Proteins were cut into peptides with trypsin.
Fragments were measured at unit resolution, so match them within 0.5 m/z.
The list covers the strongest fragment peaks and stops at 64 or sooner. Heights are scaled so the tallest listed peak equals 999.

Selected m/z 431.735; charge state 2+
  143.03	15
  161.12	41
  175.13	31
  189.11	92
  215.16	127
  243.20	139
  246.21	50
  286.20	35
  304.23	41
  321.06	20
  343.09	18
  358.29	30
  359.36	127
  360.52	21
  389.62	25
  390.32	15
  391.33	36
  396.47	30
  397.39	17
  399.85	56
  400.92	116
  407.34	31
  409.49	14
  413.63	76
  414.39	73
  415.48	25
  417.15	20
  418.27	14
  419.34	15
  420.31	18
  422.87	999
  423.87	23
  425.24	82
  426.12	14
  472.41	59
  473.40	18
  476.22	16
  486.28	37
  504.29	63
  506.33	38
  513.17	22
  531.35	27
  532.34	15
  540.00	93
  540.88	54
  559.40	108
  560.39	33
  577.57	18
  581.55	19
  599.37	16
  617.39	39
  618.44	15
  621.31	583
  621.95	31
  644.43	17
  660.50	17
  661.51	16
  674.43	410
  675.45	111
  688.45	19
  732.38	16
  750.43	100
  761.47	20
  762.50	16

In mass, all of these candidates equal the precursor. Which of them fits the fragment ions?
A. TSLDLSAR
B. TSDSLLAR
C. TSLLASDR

Candidate B. Compare the matched b and y ions: 8 for A, 13 for B and 7 for C.

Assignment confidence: secure
Assigned peaks: 175.13 [y1] | 246.21 [y2] | 359.36 [y3] | 472.41 [y4] | 559.40 [y5] | 674.43 [y6] | 761.47 [y7] | 189.11 [b2] | 304.23 [b3] | 391.33 [b4] | 504.29 [b5] | 617.39 [b6] | 286.20 [b3-18] | 486.28 [b5-18] | 161.12 [a2] | 422.87 [precursor-18^2+] | 360.52 [y3 isotope] | 473.40 [y4 isotope] | 560.39 [y5 isotope] | 618.44 [b6 isotope] | 675.45 [y6 isotope]